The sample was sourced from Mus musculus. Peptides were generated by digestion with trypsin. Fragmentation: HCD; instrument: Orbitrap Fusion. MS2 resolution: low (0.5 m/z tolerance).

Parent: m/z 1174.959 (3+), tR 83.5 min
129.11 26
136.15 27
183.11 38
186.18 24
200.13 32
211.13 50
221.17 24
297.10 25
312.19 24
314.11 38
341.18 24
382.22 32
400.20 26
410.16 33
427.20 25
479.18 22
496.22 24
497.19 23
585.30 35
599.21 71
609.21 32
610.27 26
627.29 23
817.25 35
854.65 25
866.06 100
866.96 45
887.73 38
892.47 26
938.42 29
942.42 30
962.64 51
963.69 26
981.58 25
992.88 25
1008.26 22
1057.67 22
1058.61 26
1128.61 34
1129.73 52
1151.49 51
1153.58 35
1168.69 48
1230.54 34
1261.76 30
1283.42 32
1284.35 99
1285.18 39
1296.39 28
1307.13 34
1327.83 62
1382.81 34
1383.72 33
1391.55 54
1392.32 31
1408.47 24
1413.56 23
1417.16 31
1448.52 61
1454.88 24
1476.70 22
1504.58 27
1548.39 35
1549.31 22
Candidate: QANISLLQSPLVGATTPVPGQSM[Oxidation]FSPAN[Deamidated]IGQPRK with an M+1 precursor 0.75; or QANISLLQSPLVGATTPVPGQSM[Oxidation]FSPANIGQPRK with an M+2 precursor 0.10
Deamidation and a 13C precursor both add about 1 Da.
Species: Mus musculus
Annotation, assuming the first: 1284.35 (y25++) | 1327.83 (y26++) | 1448.52 (y28++) | 1391.55 (y27++) | 1129.73 (y22++) | 1168.69 (prec-H2O+++) | 314.11 (b3) | 1548.39 (y30++) | 585.30 (y5) | 200.13 (b2) | 382.22 (y3-H2O) | 938.42 (b9-NH3) | 1504.58 (y29++) | 400.20 (y3) | 129.11 (y1-H2O) | 297.10 (b3-NH3) | 981.58 (y9) | 427.20 (b4) | 496.22 (b5-H2O) | 627.29 (b6) | 1476.70 (b15-NH3)